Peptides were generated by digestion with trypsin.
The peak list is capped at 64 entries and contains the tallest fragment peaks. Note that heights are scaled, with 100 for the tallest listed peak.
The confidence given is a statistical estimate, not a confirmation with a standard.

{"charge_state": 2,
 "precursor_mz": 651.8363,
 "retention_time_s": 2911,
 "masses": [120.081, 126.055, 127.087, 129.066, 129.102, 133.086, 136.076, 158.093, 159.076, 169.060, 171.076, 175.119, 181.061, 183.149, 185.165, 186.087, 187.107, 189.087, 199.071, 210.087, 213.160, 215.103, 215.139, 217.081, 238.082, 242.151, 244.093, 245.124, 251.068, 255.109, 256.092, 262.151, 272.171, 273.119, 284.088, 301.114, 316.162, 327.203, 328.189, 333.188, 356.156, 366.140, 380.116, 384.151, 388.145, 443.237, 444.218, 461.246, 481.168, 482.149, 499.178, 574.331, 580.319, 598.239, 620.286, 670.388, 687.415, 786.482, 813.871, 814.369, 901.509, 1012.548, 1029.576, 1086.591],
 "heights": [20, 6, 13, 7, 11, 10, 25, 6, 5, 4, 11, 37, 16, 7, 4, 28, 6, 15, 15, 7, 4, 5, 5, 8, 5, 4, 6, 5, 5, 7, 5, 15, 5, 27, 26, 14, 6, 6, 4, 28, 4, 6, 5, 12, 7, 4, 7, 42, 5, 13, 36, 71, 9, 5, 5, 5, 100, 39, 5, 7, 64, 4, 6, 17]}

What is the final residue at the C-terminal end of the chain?
R (arginine).

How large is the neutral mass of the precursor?
(m/z − 1.00728) × 2 = 1301.658 Da.

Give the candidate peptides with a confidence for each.
ESGQDVLLQASR (prob. 0.99)

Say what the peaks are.
* 175.12 = y(1)
* 262.15 = y(2)
* 333.19 = y(3)
* 461.25 = y(4)
* 574.33 = y(5)
* 687.42 = y(6)
* 786.48 = y(7)
* 901.51 = y(8)
* 1029.58 = y(9)
* 1086.59 = y(10)
* 217.08 = b(2)
* 158.09 = y(1)-NH3
* 245.12 = y(2)-NH3
* 316.16 = y(3)-NH3
* 443.24 = y(4)-H2O
* 444.22 = y(4)-NH3
* 670.39 = y(6)-NH3
* 1012.55 = y(9)-NH3
* 199.07 = b(2)-H2O
* 256.09 = b(3)-H2O
* 384.15 = b(4)-H2O
* 499.18 = b(5)-H2O
* 189.09 = a(2)
* 159.08 = internal AS
* 185.17 = internal VL-CO
* 186.09 = internal GQ
* 187.11 = internal DV-CO
* 213.16 = internal VL
* 215.10 = internal DV
* 242.15 = internal LQ
* 244.09 = internal QD
* 255.11 = internal SGQ-H2O
* 273.12 = internal SGQ
* 301.11 = internal GQD
* 328.19 = internal DVL
* 388.15 = internal SGQD

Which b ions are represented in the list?
b2.

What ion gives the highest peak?
The ion y(6) accounts for m/z 687.415: the last 6 residues (LLQASR), charge 1+.

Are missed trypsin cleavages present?
Count: 0.